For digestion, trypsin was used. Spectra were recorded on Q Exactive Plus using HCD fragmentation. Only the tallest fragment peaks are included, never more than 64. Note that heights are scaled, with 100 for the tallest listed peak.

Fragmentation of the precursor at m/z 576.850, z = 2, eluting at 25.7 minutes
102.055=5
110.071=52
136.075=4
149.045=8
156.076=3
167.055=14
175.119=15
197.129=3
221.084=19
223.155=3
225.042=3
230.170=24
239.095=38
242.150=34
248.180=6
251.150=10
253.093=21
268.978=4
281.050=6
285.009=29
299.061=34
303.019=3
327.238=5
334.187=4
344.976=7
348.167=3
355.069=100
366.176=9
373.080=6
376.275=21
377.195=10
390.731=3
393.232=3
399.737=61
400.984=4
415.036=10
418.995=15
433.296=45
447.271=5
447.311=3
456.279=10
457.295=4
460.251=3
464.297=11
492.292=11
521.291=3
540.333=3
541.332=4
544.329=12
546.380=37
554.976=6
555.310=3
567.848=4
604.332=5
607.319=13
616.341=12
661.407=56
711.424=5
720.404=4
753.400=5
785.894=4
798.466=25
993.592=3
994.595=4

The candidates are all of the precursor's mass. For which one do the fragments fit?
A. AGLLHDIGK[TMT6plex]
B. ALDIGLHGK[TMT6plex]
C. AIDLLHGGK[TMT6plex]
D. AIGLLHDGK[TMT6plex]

Best fit: A
Ion types: b and y; matched: 12 for A, 4 for B, 4 for C and 8 for D.

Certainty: 85%
Also possible: AGILHDIGK[TMT6plex] [15%]
Explained peaks, assuming the first: y(1) = 376.275 | y(2) = 433.296 | y(3) = 546.380 | y(4) = 661.407 | y(5) = 798.466 | y(5)^2 = 399.737 | y(6)^2 = 456.279 | y(8)^2 = 541.332 | b(3) = 242.150 | b(5) = 492.292 | b(6) = 607.319 | b(7) = 720.404 | y(5)-H2O^2 = 390.731 | y(6)-H2O^2 = 447.271 | a(5) = 464.297 | p-H2O^2 = 567.848 | int LH-CO = 223.155 | int LH = 251.150 | int HD = 253.093 | int LHD = 366.176 | H immonium = 110.071 | whole tag = 230.170